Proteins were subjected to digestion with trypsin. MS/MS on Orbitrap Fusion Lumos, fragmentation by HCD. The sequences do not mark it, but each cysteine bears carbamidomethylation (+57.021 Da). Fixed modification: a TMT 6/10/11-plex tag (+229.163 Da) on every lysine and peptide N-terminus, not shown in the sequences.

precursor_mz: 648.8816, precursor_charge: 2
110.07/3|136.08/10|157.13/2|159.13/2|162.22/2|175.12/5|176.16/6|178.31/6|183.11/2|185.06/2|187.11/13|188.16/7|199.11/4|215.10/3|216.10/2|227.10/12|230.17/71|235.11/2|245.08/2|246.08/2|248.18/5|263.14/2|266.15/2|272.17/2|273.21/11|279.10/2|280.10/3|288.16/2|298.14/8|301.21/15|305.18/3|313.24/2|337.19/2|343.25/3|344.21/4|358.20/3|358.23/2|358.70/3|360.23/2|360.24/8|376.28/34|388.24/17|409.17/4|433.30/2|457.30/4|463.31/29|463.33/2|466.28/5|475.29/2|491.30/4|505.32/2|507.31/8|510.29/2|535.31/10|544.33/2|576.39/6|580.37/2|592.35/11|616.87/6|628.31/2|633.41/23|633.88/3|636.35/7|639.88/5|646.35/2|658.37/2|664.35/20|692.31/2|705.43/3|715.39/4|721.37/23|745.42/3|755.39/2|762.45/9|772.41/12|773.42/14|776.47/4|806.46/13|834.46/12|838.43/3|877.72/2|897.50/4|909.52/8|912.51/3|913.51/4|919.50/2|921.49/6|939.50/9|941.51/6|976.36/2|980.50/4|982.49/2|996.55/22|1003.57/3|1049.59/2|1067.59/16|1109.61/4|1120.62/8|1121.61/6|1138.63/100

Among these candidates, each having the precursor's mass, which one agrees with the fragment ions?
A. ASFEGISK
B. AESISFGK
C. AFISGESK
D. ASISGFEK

Answer: A
The b and y ions that match come to 14 for A, 6 for B, 7 for C and 7 for D.

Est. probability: 99%
Marked peaks:
mz,ion
230.17,whole tag
273.21,a1
301.21,b1
360.24,a2
376.28,y1
388.24,b2
463.31,y2
507.31,a3
535.31,b3
576.39,y3
633.41,y4
636.35,a4
639.88,p-H2O++
664.35,b4
721.37,b5
745.42,y5-NH3
762.45,y5
806.46,a6
834.46,b6
909.52,y6
921.49,b7
996.55,y7